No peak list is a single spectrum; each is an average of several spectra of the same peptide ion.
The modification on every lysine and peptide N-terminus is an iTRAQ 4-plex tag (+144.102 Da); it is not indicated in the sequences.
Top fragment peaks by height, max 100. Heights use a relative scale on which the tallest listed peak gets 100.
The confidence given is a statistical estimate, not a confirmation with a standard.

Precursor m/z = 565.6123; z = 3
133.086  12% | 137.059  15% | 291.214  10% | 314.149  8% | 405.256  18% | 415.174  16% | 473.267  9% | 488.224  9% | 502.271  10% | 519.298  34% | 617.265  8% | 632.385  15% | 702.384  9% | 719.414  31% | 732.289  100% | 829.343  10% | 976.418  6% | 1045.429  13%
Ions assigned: [(291.214, "y1"), (405.256, "y2"), (519.298, "y3"), (632.385, "y4"), (719.414, "y5"), (488.224, "b3"), (617.265, "b4"), (732.289, "b5"), (829.343, "b6"), (976.418, "b7"), (502.271, "y3-NH3"), (702.384, "y5-NH3"), (473.267, "y7-H2O^2+"), (1045.429, "b8-H2O")]
ID: NNDEDPFSLNNK [0.99]
Modified residues: only the fixed ones
Formula: C66[13C]6H111N19[15N]2O26
Calculated mass: 1693.8151 Da
Order not shown by the fragments: N1-D3

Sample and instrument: The sample was taken from Plasmodium falciparum. Peptides were fragmented with HCD.